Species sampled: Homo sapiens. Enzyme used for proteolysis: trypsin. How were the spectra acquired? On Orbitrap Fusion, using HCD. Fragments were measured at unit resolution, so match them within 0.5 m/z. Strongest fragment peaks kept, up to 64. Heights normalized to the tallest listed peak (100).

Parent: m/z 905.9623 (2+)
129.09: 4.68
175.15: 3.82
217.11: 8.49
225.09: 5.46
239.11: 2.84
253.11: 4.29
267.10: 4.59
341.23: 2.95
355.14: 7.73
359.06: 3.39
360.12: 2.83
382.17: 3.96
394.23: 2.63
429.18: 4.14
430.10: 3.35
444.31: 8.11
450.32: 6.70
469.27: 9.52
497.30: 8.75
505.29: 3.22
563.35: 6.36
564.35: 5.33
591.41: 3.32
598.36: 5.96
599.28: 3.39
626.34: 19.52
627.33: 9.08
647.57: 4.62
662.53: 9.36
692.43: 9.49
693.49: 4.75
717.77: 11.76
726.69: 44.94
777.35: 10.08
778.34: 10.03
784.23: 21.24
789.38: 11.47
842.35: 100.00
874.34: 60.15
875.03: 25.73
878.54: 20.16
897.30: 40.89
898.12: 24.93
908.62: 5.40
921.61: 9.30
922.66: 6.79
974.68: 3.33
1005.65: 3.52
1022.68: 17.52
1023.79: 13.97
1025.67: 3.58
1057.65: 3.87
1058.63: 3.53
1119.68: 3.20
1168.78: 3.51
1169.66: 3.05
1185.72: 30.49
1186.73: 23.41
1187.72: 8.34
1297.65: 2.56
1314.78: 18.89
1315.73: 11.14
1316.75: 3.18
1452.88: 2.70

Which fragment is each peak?
129.09 y1-H2O+; 217.11 a2+; 450.32 y3+; 469.27 a4+; 497.30 b4+; 563.35 y4+; 598.36 a5+; 626.34 b5+; 627.33 b5+ 13C; 692.43 y5+; 693.49 y5+ 13C; 726.69 y11++; 784.23 y12++; 789.38 b6+; 897.30 precursor-H2O++; 921.61 y7+; 922.66 y7+ 13C; 1005.65 y8-NH3+; 1022.68 y8+; 1023.79 y8+ 13C; 1119.68 b9+; 1168.78 y9-NH3+; 1169.66 y9-NH3+ 13C; 1185.72 y9+; 1186.73 y9+ 13C; 1297.65 y10-NH3+; 1314.78 y10+; 1315.73 y10+ 13C

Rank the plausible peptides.
MLDHEYTTKEIFRK [almost certain, 99%]

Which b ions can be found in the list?
b4, b5, b6 and b9.